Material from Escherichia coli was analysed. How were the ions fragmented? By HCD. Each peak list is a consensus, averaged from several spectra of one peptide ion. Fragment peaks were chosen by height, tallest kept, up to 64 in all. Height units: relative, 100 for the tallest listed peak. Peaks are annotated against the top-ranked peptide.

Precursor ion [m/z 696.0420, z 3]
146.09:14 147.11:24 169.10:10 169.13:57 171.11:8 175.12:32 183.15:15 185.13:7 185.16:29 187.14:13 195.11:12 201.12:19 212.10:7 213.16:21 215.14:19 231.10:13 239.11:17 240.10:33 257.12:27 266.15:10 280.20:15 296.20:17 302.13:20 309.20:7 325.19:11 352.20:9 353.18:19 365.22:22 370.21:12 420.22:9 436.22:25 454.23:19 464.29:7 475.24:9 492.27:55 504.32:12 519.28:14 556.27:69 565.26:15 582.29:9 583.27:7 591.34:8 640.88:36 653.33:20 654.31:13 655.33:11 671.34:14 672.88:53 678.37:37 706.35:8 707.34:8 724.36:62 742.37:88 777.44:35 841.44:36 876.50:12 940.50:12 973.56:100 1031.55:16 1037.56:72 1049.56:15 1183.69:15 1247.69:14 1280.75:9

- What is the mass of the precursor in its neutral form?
  2085.104 Da, found by subtracting 1.00728 from the m/z and multiplying the difference by 3.

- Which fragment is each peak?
  169.10 [int. AP], 175.12 [y1], 187.14 [int. LT-CO], 195.11 [int. PP], 215.14 [int. LT], 231.10 [int. TE], 239.11 [b2-H2O], 240.10 [b2-NH3], 257.12 [b2], 266.15 [int. APP], 296.20 [int. PVV], 302.13 [int. TEA], 352.20 [b3-H2O], 353.18 [b3-NH3], 370.21 [b3], 454.23 [b4-NH3], 492.27 [y4-CH4SO], 504.32 [int. PPLPV], 519.28 [y9²⁺], 556.27 [y4], 582.29 [b5-H2O], 583.27 [b5-NH3], 591.34 [y5-CH4SO], 640.88 [y12-CH4SO²⁺], 653.33 [b6-H2O], 654.31 [b6-NH3], 655.33 [y5], 671.34 [b6], 672.88 [y12²⁺], 678.37 [y6-CH4SO], 724.36 [b7-H2O], 742.37 [b7], 777.44 [y7-CH4SO], 841.44 [y7], 876.50 [y8-CH4SO], 940.50 [y8], 973.56 [y9-CH4SO], 1031.55 [b10-H2O], 1037.56 [y9], 1049.56 [b10], 1183.69 [y11-CH4SO], 1247.69 [y11], 1280.75 [y12-CH4SO]

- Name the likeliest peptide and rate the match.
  {"QQLTEAAPPLPVVSVPHM(+15.99)R": "firm"}

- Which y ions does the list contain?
  y1, y4, y5, y7, y8, y9, y11 and y12.

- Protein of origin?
  Anthranilate synthase component 1 (trpE, P00895), residues 217 to 235.

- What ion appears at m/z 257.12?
  m/z 257.12 is assigned as b2, that is, the first 2 residues (QQ), charge 1+.

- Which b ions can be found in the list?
  b2, b3, b6, b7 and b10.